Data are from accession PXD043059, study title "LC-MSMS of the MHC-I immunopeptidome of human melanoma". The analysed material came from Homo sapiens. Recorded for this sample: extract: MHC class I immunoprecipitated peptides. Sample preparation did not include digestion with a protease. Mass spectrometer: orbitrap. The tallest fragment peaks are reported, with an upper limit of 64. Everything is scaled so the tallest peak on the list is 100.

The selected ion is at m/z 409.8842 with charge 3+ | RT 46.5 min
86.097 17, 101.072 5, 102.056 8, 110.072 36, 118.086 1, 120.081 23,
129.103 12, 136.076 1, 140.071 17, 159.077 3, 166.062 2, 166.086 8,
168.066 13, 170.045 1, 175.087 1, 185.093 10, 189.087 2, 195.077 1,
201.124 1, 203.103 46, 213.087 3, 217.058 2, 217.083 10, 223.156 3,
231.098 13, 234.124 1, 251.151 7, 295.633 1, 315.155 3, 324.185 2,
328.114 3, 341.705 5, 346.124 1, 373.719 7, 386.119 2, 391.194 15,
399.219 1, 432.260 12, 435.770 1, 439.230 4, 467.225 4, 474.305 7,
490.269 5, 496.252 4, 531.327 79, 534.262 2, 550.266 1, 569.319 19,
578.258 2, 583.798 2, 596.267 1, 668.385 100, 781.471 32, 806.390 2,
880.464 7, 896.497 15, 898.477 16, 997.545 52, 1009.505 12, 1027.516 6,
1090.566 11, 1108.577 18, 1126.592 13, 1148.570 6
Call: TETDLHGSLRV, 99%
Molecular formula: C51H86N16O19
Calculated mass: 1226.6255 Da
Mass error: +4.3 ppm
Bond coverage: 8 of 10
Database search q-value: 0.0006
Protein's organism: Homo sapiens
Measured neutral mass: 1226.631 Da
Order taken from the database: S8-R10
Fragment assignments: 668.385 y6, 531.327 y5, 997.545 y9, 203.103 a2, 110.072 imm H, 781.471 y7, 1108.577 y10-H2O, 86.097 imm L/I, 896.497 y8, 231.098 b2, 1126.592 y10, 217.083 int(TD), 102.056 imm E, 251.151 int(LH), 474.305 y4, 490.269 y9-H2O++, 467.225 int(TDLH), 328.114 int(ETD-H2O), 213.087 b2-H2O, 223.156 int(LH-CO), 189.087 int(TD-CO), 201.124 int(SL), 118.086 y1, 346.124 int(ETD)